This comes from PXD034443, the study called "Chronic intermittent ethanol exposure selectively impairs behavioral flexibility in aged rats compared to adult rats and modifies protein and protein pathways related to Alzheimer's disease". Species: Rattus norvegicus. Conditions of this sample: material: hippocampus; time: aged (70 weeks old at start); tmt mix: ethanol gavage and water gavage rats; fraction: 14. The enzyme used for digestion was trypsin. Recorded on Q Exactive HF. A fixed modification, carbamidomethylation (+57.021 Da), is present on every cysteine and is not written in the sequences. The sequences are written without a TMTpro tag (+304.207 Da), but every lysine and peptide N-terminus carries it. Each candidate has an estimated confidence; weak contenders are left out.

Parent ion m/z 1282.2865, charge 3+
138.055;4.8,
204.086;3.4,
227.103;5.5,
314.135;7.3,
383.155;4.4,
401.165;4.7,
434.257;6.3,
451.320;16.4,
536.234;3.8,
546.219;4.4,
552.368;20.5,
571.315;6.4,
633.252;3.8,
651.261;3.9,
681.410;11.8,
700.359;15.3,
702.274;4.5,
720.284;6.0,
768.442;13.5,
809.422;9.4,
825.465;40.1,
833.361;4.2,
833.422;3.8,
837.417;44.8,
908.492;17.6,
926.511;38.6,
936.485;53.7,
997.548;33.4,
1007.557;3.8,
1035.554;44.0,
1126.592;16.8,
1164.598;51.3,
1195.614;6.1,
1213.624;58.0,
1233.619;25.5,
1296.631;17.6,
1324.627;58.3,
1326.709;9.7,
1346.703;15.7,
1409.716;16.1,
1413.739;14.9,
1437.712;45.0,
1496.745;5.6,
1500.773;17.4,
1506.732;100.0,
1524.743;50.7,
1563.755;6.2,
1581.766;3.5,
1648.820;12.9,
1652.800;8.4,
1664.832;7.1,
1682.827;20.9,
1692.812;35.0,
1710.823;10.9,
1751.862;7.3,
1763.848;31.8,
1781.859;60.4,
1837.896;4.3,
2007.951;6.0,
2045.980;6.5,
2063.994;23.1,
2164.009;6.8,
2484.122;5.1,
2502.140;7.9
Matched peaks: y1 (451.320); y2 (552.368); y3 (681.410); y4 (768.442); y5 (825.465); y6 (926.511); y7 (997.548); y8 (1126.592); y9 (1213.624); y10 (1326.709); y11 (1413.739); y12 (1500.773); y15 (1837.896); y17 (2063.994); b1 (434.257); b2 (571.315); b3 (700.359); b4 (837.417); b5 (936.485); b6 (1035.554); b7 (1164.598); b8 (1324.627); b9 (1437.712); b10 (1524.743); b11 (1710.823); b12 (1781.859); b14 (2007.951); y9-18 (1195.614); y17-18 (2045.980); b10-18 (1506.732); b11-18 (1692.812); b12-18 (1763.848); b16-18 (2164.009); a4 (809.422); a5 (908.492); a6 (1007.557); a8 (1296.631); a9 (1409.716); a10 (1496.745); a11 (1682.827); int PE (227.103); int PES (314.135); int PESS (401.165); int PESSYS (651.261)
Suggested sequence: EHEHVVECISWAPESSYSSISEATGSETK
Estimated probability: 99%
Elemental formula: C153[13C]14H256N38[15N]4O59S
Monoisotopic mass: 3843.8395 Da
Mass error: -0.5 ppm
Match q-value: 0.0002